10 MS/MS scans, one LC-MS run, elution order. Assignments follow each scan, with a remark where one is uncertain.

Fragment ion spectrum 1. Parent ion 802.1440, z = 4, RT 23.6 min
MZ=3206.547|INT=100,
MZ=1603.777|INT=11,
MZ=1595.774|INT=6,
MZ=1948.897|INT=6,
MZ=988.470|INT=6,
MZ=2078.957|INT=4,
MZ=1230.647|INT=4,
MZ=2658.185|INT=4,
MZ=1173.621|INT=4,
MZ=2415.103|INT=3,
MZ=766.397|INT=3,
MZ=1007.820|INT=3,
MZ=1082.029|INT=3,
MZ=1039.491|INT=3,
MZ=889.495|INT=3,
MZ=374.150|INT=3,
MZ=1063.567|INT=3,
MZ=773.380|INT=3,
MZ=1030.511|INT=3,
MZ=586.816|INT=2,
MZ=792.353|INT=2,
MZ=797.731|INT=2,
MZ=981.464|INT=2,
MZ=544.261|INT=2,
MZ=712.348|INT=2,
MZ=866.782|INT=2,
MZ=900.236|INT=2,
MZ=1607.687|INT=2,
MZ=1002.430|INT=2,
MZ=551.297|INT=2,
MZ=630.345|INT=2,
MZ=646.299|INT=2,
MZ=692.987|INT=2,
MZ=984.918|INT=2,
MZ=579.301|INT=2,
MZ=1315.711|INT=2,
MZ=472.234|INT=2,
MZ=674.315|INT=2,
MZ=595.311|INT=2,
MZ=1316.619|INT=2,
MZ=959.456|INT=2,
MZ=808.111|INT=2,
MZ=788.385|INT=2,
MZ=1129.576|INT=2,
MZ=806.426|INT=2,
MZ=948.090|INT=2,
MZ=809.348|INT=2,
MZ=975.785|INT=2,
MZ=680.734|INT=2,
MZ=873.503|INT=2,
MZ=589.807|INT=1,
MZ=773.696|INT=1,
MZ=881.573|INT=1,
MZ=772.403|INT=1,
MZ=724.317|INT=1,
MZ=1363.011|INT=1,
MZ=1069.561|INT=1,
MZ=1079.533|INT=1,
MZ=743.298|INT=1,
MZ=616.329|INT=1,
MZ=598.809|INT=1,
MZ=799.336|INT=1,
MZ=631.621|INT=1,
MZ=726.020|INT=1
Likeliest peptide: GKWERPFEVKDTEEEDFH[+57.0215]VDQVTTVK - 15% or GKWERPFEVKDTEE[+57.0215]EDFHVDQVTTVK - 5% or GKWERPFEVKDTEEE[+57.0215]DFHVDQVTTVK - 5%
Labelled peaks, taking the likeliest candidate:
- 889.495: y8
- 1230.647: y10
- 1603.777: y13
- 1948.897: y16
- 692.987: y17+++
- 726.020: y18+++
- 1030.511: b8
- 1129.576: b9
- 988.470: b16++
- 1079.533: y18-H2O++

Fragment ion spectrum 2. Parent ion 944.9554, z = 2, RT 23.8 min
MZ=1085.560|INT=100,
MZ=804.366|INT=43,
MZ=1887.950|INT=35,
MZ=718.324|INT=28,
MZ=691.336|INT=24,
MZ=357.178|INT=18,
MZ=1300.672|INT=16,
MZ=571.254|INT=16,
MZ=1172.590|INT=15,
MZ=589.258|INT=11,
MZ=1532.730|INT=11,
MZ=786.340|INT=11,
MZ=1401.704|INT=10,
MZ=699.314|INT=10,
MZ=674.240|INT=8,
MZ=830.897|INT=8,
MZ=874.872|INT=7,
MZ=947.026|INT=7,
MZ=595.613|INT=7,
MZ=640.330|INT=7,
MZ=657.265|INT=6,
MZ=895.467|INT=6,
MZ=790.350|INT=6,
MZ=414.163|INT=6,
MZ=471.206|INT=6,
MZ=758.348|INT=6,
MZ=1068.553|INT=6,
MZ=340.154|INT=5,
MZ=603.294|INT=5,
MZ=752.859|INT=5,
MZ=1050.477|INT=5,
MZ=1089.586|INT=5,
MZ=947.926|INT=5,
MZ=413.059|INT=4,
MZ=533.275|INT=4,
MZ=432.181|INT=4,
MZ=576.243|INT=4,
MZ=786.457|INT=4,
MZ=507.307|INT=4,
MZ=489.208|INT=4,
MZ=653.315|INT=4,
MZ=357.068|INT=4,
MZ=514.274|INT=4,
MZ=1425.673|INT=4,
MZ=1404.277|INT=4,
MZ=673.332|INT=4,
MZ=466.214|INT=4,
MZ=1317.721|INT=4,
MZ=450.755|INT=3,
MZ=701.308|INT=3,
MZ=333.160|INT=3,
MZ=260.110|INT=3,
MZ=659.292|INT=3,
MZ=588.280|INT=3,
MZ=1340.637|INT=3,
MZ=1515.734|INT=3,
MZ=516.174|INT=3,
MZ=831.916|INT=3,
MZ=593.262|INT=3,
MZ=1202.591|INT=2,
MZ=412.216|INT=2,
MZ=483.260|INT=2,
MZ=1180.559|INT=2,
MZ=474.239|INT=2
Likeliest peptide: DIQMTQTPSSLSAS[-18.0106]LGDR - 10% or DIQMTQTPSSLS[-18.0106]ASLGDR - 10% or DIQMTQTPSSLSASLGD[-18.0106]R - 10%
Labelled peaks, taking the likeliest candidate:
- 1172.590: y12
- 1300.672: y13
- 1401.704: y14
- 1532.730: y15
- 830.897: y16++
- 357.178: b3
- 589.258: b5
- 1202.591: b11
- 1515.734: y15-NH3
- 758.348: y15-NH3++
- 340.154: b3-NH3
- 571.254: b5-H2O
- 699.314: b6-H2O
- 474.239: internal-IQMT

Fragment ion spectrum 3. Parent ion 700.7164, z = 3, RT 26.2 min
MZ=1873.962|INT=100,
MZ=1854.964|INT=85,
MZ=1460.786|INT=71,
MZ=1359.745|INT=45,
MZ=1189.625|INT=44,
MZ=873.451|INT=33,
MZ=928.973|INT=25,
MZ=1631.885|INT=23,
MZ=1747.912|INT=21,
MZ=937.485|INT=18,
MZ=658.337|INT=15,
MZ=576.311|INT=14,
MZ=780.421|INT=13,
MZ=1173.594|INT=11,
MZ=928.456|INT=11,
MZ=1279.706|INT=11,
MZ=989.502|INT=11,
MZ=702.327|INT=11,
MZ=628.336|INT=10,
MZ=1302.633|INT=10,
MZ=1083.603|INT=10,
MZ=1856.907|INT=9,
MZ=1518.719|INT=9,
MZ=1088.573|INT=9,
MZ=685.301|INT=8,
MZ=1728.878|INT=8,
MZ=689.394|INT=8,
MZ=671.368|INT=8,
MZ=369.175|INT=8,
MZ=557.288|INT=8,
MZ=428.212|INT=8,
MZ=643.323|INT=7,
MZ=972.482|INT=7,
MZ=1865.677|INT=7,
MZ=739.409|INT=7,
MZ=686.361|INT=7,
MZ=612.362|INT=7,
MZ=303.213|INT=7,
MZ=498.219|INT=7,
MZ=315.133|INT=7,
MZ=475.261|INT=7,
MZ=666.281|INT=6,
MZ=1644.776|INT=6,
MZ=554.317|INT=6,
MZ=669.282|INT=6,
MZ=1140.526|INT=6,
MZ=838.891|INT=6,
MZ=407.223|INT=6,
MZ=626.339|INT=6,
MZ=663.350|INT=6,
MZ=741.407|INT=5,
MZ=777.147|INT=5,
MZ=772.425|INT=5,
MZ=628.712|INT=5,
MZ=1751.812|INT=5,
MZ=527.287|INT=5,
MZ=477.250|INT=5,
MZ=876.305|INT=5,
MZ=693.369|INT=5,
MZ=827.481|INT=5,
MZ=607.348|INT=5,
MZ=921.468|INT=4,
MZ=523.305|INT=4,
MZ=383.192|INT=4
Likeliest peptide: LIQDAVTGLTVN[+0.9840]GQITGDKR - 85% or LIQDAVTGLTVNGQ[+0.9840]ITGDKR - 10%
Molecular formula: C89H154N26O32
Monoisotopic mass: 2099.1222 Da
Precursor error: +2.4 ppm
Intensity explained: 52%
Bonds covered: 12 of 19
Source protein: Inter-alpha-trypsin inhibitor heavy chain H3 (ITIH3, Q06033)
Order not fixed by the main ion series: D4-A5, G8-L9, N12-Q14, G17-D18, K19-R20
Labelled peaks, taking the likeliest candidate:
- 303.213: y2
- 475.261: y4
- 576.311: y5
- 689.394: y6
- 989.502: y9
- 1088.573: y10
- 1189.625: y11
- 1359.745: y13
- 1460.786: y14
- 780.421: y15++
- 873.451: y17++
- 1873.962: y18
- 937.485: y18++
- 741.407: b7
- 972.482: y9-NH3
- 671.368: y13-H2O++
- 1728.878: y17-NH3
- 1856.907: y18-NH3
- 928.973: y18-NH3++
- 428.212: internal-IQDA

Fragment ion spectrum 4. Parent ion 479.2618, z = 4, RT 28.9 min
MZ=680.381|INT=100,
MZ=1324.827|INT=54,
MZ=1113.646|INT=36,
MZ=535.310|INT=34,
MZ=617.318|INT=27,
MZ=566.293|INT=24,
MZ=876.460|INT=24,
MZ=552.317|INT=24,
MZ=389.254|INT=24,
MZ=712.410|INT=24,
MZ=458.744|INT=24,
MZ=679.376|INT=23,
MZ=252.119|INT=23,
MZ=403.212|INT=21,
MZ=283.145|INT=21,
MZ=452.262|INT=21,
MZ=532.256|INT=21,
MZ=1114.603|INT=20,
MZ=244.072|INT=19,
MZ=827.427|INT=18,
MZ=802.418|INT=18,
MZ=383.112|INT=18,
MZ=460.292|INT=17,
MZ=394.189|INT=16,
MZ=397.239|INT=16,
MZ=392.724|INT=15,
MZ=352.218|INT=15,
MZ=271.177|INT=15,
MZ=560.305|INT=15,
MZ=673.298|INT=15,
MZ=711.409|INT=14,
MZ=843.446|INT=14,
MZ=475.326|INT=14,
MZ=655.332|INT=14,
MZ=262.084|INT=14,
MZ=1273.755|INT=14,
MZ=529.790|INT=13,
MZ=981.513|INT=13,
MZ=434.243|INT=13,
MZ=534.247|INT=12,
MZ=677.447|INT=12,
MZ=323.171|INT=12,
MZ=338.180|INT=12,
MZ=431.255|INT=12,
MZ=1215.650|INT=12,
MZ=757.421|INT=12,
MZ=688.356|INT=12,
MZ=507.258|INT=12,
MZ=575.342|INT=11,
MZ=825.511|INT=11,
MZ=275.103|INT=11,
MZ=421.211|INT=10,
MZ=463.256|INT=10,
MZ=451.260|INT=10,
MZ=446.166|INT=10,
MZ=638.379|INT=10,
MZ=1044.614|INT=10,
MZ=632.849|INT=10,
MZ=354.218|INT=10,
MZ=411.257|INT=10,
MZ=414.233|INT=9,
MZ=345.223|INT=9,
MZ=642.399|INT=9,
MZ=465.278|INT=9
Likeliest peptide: SLHTLFGDKLC[+57.0215]T[-18.0106]VATLR - 35%
Labelled peaks:
- 389.254: y3
- 460.292: y4
- 642.399: y6
- 802.418: y7
- 1215.650: y11
- 338.180: b3
- 552.317: b5
- 271.177: y2-NH3
- 421.211: b4-H2O
- 981.513: b9-H2O

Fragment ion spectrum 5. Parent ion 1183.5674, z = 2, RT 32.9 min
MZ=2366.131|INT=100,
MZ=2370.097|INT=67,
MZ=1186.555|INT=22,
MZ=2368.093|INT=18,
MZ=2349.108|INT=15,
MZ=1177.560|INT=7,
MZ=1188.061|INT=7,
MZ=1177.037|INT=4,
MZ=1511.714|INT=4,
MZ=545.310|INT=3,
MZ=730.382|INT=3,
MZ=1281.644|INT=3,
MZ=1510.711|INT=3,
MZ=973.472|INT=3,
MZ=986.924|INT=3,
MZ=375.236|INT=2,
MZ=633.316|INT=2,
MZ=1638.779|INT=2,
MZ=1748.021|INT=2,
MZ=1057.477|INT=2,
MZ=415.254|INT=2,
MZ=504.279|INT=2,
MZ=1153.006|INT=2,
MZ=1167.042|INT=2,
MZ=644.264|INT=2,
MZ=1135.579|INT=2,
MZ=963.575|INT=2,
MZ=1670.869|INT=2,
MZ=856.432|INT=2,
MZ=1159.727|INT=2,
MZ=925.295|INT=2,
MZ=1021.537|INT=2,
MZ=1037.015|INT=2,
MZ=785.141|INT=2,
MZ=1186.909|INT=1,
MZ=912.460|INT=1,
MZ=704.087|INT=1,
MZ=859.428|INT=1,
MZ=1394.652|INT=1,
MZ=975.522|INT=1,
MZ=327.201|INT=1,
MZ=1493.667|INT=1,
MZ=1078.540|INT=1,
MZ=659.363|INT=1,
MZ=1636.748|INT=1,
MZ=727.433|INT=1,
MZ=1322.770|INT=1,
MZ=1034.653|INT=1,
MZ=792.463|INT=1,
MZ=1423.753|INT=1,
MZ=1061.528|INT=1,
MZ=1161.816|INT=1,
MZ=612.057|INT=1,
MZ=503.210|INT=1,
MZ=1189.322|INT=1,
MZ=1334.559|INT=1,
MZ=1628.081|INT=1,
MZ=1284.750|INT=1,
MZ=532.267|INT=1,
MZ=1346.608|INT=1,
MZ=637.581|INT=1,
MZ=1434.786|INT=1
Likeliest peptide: AALAAFNAQNN[+0.9840]GSNFQLEEISR - 50% or AALAAFNAQ[+0.9840]NNGSNFQLEEISR - 25% or AALAAFNAQN[+0.9840]NGSNFQLEEISR - 10%
Source protein: Alpha-2-HS-glycoprotein (AHSG, P02765)
Labelled peaks, taking the likeliest candidate:
- 375.236: y3
- 504.279: y4
- 633.316: y5
- 1021.537: y8
- 1135.579: y9
- 1394.652: y12
- 1636.748: y14
- 327.201: b4
- 545.310: b6
- 659.363: b7
- 730.382: b8
- 2366.131: parent

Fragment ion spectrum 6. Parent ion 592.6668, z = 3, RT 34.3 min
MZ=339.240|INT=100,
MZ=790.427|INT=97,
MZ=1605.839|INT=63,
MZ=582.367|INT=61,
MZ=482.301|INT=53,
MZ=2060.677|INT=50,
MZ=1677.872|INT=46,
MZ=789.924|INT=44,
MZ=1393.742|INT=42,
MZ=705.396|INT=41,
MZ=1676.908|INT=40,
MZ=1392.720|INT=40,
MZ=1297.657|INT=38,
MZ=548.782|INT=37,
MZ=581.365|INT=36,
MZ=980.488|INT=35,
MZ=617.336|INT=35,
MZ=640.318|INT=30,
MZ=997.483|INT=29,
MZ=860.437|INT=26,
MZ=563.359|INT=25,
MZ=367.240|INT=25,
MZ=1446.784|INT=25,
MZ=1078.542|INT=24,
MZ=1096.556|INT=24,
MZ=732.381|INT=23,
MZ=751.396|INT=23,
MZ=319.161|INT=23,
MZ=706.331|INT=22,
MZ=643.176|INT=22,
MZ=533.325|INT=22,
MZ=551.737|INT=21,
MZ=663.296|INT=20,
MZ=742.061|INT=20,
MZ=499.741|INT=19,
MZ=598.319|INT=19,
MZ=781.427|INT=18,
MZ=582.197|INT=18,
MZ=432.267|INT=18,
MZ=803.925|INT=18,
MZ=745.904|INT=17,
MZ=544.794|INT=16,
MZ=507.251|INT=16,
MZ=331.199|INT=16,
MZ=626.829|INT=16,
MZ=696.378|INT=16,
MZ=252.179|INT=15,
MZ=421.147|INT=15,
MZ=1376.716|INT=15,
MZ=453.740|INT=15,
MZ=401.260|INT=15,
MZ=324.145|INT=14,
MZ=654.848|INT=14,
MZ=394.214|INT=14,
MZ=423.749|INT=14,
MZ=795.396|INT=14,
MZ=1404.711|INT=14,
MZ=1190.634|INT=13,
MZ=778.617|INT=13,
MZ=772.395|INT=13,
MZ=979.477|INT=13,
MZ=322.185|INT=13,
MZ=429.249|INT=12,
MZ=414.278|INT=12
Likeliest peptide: VVSVLT[-18.0106]VVHQDWLNGK - 85%
Molecular formula: C82H130N22O22
Monoisotopic mass: 1774.9730 Da
Precursor error: +3.1 ppm
Intensity explained: 23%
Bonds covered: 9 of 15
Source protein: Immunoglobulin heavy constant gamma 2 (IGHG2, P01859)
Order not fixed by the main ion series: V2-S3, L5-T6, W12-K16
Labelled peaks:
- 617.336: y5
- 732.381: y6
- 860.437: y7
- 997.483: y8
- 1096.556: y9
- 548.782: y9++
- 598.319: y10++
- 696.378: y12++
- 745.904: y13++
- 1676.908: y15
- 581.365: b6
- 979.477: y8-H2O
- 1078.542: y9-H2O
- 367.240: b4-H2O
- 563.359: b6-H2O

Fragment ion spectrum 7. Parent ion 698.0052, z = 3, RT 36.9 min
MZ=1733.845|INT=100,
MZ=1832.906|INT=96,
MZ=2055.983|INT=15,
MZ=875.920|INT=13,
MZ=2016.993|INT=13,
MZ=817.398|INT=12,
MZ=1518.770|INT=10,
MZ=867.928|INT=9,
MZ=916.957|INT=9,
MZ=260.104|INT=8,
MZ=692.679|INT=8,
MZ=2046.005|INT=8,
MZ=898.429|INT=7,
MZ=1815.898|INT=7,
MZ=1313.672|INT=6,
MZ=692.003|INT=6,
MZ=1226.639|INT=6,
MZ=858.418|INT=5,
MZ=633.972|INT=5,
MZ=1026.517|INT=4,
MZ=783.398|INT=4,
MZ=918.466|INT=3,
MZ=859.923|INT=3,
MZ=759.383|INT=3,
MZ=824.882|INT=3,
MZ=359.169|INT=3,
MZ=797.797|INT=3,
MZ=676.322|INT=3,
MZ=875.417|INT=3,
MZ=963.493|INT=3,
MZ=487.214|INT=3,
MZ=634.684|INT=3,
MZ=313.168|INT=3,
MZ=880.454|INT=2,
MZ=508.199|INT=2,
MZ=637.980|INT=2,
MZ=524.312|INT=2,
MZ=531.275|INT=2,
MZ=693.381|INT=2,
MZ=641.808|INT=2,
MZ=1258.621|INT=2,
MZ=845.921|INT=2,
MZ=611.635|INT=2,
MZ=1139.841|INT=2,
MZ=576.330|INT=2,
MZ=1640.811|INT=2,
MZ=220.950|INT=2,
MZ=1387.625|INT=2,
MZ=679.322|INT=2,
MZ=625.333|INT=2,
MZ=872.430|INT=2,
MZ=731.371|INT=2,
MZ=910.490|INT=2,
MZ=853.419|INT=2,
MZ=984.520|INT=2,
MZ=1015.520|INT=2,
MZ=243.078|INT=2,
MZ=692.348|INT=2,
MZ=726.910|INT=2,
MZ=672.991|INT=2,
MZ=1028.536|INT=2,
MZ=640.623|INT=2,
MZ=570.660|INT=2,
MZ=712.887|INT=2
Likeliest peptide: GW[+15.9949]VTDGFSSLKDYWSTVK - 40%
Labelled peaks:
- 783.398: y6
- 898.429: y7
- 1026.517: y8
- 1226.639: y10
- 1313.672: y11
- 759.383: y13++
- 1733.845: y15
- 1832.906: y16
- 916.957: y16++
- 611.635: y16+++
- 260.104: b2
- 359.169: b3
- 858.418: y15-H2O++
- 692.003: parent-H2O+++

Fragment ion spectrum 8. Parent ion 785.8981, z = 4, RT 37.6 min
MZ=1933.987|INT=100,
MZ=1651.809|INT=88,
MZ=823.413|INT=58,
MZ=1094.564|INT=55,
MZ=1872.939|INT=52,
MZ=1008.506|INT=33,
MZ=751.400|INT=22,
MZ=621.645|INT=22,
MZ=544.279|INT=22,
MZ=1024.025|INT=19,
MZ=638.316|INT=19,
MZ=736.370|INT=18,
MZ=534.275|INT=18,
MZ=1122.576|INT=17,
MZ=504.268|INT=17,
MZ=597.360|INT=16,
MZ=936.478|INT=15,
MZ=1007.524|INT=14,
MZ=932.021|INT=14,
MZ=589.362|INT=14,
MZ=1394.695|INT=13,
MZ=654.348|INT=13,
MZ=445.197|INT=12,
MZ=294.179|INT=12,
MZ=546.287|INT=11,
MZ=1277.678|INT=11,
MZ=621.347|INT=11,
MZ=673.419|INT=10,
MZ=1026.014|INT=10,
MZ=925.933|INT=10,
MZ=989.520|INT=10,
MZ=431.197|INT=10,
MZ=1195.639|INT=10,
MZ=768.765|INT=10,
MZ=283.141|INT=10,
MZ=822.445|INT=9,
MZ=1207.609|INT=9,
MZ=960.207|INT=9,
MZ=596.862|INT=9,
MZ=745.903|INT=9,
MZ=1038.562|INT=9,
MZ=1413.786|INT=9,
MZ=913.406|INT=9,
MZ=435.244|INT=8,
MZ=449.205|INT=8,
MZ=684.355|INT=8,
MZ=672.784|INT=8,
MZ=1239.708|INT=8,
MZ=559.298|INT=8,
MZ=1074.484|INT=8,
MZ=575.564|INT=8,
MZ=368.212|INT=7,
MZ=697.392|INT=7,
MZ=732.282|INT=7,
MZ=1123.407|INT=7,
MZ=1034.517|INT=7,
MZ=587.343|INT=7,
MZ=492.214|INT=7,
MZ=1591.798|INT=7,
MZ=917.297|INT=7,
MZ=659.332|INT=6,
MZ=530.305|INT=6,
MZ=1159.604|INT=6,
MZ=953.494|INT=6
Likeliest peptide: KVADALTNAVAHVDDMPNALSALSDLHAH[+15.9949]K - 20% or KVADALTNAVAHVDDMPNALSALSDLH[+15.9949]AHK - 15%
Labelled peaks, taking the likeliest candidate:
- 621.347: y5
- 736.370: y6
- 823.413: y7
- 936.478: y8
- 1007.524: y9
- 504.268: y9++
- 1094.564: y10
- 925.933: y17++
- 1651.809: b16
- 621.645: b18+++
- 1024.025: b20++
- 1159.604: b23++
- 283.141: y2-NH3
- 989.520: y9-H2O

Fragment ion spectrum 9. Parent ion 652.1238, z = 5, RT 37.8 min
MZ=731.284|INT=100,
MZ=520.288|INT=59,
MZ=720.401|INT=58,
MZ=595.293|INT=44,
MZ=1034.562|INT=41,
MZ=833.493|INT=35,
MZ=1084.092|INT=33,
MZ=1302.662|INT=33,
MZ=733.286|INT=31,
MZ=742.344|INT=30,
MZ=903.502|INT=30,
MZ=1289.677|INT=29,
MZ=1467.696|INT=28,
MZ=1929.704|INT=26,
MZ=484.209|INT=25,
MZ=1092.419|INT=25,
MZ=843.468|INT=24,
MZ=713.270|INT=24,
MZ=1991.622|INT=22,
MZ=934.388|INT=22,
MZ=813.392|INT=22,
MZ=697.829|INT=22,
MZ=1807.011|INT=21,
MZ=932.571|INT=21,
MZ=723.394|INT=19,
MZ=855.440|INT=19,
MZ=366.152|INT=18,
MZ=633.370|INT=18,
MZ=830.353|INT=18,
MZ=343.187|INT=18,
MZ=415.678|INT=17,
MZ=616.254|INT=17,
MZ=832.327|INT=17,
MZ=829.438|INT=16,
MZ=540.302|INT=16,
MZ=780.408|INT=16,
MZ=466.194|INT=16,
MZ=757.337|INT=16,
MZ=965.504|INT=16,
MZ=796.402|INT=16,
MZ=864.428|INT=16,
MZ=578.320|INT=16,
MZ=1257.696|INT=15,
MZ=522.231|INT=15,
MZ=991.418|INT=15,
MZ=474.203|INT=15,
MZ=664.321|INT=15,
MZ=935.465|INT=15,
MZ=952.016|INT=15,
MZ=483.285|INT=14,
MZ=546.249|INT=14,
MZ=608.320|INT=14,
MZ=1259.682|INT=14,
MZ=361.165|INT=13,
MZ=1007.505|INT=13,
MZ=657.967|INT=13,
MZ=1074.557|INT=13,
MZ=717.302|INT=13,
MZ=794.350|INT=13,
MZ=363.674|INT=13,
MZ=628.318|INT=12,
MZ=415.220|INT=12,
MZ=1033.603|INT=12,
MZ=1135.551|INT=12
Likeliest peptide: SC[+57.0215]RPN[+0.9840]DVTC[+57.0215]VFDPVHTISHTVISLPTFR - 85%
Molecular formula: C142H222N40O44S2
Monoisotopic mass: 3255.5805 Da
Precursor error: +0.6 ppm
Intensity explained: 30%
Bonds covered: 11 of 27
Source protein: Fibulin-1 (FBLN1, P23142)
Order not fixed by the main ion series: S1-N5, C9-I17, S18-H19, P25-R28
Labelled peaks:
- 520.288: y4
- 633.370: y5
- 720.401: y6
- 833.493: y7
- 932.571: y8
- 1033.603: y9
- 1257.696: y11
- 616.254: b5
- 731.284: b6
- 830.353: b7
- 415.678: b7++
- 466.194: b8++
- 952.016: y17-NH3++
- 713.270: b6-H2O

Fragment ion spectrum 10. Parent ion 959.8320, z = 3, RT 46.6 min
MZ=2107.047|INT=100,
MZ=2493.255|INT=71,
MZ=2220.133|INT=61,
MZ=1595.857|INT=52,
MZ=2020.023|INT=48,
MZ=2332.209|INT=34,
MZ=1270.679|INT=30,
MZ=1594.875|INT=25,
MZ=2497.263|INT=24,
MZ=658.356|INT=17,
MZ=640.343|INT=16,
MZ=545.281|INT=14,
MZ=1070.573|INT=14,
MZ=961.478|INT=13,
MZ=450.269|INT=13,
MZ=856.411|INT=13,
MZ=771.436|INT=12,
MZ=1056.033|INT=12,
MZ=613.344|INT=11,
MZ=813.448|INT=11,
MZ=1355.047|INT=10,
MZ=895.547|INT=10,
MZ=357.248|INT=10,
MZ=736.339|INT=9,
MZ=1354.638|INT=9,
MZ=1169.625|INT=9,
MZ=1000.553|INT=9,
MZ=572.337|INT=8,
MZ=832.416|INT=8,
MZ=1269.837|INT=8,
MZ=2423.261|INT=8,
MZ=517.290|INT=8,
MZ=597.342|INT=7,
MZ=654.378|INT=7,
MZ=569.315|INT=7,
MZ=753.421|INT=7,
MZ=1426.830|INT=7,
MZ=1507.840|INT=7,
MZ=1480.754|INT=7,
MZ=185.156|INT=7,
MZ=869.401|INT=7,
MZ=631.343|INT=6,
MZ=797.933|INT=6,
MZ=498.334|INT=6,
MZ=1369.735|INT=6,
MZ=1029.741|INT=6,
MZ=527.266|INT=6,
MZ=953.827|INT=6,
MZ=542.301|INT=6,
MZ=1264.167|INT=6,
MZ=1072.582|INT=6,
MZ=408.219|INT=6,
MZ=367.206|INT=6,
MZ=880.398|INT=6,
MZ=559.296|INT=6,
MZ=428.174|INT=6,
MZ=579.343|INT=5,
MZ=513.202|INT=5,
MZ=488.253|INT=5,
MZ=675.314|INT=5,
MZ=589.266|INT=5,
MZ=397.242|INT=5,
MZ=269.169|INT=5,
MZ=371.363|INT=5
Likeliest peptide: ATLVC[+57.0215]LISDFYPGAVTVAWKAD[-18.0106]SSPVK - 30%
Labelled peaks:
- 517.290: y5
- 813.448: y8
- 1070.573: y10
- 1169.625: y11
- 1270.679: y12
- 1369.735: y13
- 1594.875: y16
- 797.933: y16++
- 2020.023: y19
- 2107.047: y20
- 2220.133: y21
- 2493.255: y23
- 545.281: b5
- 658.356: b6
- 771.436: b7
- 1480.754: y15-NH3
- 527.266: b5-H2O
- 640.343: b6-H2O
- 753.421: b7-H2O
- 953.827: parent-H2O+++
- 513.202: internal-SDFY

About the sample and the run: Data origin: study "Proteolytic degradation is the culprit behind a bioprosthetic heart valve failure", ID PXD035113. Sample source (organism): Homo sapiens. Enzyme used for proteolysis: trypsin. The instrument was maXis.